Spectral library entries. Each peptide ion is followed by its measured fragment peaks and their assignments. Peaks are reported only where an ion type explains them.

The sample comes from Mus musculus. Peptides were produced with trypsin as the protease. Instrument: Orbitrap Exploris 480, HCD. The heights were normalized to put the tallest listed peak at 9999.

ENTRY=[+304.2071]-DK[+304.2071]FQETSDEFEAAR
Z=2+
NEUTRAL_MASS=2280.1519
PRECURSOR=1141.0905
120.082 693 Imm-F
175.120 5657 y1
305.216 1199 cleaved tag
317.195 3993 y3
420.244 1499 b1
446.240 644 y4
593.308 4068 y5
704.337 614 y6-H2O
722.351 9999 y6
780.420 831 b8²⁺
852.548 1447 b2
924.413 1002 y8
982.996 960 b11²⁺
983.498 1987 b11²⁺ M+1
1007.451 802 y9-H2O
1025.457 2210 y9
1127.687 652 b4
1132.588 1760 precursor-NH3²⁺
1133.085 3303 precursor-NH3²⁺ M+1
1154.506 697 y10
1256.724 943 b5
1429.631 837 y12
1861.938 737 y13
Est. probability: 0.99

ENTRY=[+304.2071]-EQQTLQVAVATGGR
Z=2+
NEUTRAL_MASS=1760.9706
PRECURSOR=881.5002
158.093 3835 y1-NH3
175.120 4178 y1
305.217 5336 cleaved tag
406.266 3941 a1
434.260 9999 b1
461.250 4553 y5
534.326 2713 a2
631.356 3463 y7
791.427 4373 b4
1032.575 5672 b6
1072.616 6580 y11
1200.668 2882 y12
1328.737 8505 y13
Est. probability: 0.99

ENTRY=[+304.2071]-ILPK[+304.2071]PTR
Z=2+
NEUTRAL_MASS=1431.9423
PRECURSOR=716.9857
175.120 4541 y1
305.216 2548 cleaved tag
373.223 2631 y3
390.307 2590 a1
418.302 8399 b1
451.794 946 y5²⁺
508.337 563 y6²⁺
530.877 1093 b4²⁺
531.388 6179 b2
643.450 1282 internal-LPK[+304.2071]
708.471 4305 precursor-NH3²⁺
728.471 685 internal-PK[+304.2071]PT
805.531 536 y4
885.556 4723 y5-NH3
902.582 9999 y5
998.639 1901 y6-NH3
1015.667 7988 y6
1060.749 656 b4
Est. probability: 0.99

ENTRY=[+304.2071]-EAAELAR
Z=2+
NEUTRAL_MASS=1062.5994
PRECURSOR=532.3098
158.093 2279 y1-NH3
175.120 9999 y1
229.131 1497 y2-NH3
246.157 904 y2
272.125 924 internal-AAE
305.215 513 cleaved tag
342.215 454 y3-NH3
359.242 2816 y3
385.210 549 internal-AAEL
434.259 1261 b1
488.286 385 y4
505.296 1348 b2
559.323 598 y5
576.334 2280 b3
630.360 4361 y6
677.382 973 a4
705.377 7776 b4
818.462 1711 b5
Est. probability: 0.98

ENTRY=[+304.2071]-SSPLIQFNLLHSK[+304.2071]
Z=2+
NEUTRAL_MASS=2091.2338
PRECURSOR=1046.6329
120.082 2367 Imm-F
298.179 2013 internal-SPL
305.216 5822 cleaved tag
392.250 2264 b1
411.263 1144 internal-SPLI
451.324 9999 y1
479.282 1971 b2
538.357 3947 y2
661.426 1627 a4
675.417 4278 y3
689.424 2639 b4
788.502 2376 y4
802.507 2645 b5
803.508 2745 b5 M+1
930.567 1715 b6
1077.634 1045 b7
1191.685 1291 b8
1192.680 1338 b8 M+1
Est. probability: 0.99